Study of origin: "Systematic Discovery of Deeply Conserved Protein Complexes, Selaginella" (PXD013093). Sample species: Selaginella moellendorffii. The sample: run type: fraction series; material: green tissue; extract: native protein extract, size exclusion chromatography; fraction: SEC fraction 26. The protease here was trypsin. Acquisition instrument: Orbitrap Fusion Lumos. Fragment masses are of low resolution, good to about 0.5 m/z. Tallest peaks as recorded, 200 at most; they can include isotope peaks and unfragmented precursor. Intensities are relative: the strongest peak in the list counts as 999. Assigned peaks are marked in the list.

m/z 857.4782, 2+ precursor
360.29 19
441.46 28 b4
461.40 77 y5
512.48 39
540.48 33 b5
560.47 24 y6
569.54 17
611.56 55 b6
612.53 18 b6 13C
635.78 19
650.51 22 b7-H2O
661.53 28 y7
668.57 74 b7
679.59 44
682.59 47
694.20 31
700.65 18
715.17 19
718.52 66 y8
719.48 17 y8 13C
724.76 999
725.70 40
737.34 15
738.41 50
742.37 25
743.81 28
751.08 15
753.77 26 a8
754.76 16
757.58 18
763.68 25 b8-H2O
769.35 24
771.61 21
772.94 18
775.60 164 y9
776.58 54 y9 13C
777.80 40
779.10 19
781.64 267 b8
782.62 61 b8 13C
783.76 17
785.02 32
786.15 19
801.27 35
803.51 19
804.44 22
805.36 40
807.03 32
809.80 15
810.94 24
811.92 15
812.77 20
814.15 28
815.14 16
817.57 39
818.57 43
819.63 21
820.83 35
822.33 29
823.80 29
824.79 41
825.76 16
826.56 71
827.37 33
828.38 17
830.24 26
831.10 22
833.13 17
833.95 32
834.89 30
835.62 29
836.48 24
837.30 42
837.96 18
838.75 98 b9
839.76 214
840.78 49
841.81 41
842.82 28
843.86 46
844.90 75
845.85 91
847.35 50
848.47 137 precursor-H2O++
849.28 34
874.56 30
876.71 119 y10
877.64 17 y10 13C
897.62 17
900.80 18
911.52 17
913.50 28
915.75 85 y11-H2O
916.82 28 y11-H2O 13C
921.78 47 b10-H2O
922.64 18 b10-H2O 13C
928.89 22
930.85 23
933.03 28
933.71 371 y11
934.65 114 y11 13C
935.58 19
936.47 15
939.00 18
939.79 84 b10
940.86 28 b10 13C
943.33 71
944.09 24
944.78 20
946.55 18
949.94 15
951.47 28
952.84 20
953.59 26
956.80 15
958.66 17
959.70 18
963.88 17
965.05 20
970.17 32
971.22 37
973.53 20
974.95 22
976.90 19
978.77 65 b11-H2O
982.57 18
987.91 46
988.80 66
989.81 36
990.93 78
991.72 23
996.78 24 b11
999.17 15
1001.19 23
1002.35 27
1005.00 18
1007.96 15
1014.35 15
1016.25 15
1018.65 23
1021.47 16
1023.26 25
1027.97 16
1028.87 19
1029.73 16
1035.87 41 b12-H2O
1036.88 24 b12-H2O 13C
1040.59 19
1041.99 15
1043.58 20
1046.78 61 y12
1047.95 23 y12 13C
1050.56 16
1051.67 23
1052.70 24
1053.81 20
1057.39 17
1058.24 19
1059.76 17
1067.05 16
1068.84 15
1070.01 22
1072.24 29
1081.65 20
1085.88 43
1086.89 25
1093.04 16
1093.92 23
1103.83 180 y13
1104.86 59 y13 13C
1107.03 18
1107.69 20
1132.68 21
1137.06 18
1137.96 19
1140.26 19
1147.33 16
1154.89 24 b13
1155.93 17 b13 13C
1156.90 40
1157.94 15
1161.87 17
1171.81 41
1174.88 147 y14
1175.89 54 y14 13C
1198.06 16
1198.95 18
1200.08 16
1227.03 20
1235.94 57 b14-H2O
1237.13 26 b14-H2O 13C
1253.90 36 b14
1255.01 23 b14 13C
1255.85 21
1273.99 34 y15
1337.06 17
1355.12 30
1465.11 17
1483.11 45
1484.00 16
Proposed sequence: VDILVAGIGTGGTVTGAGR (confident)
Monoisotopic mass: 1712.9421 Da
Precursor error: -0.1 ppm
Matched intensity: 37%
Protein: Cysteine synthase (SELMODRAFT_232271, D8RT31)
Position in protein: 156-174
Protein's organism: Selaginella moellendorffii
Neutral mass: 1712.942 Da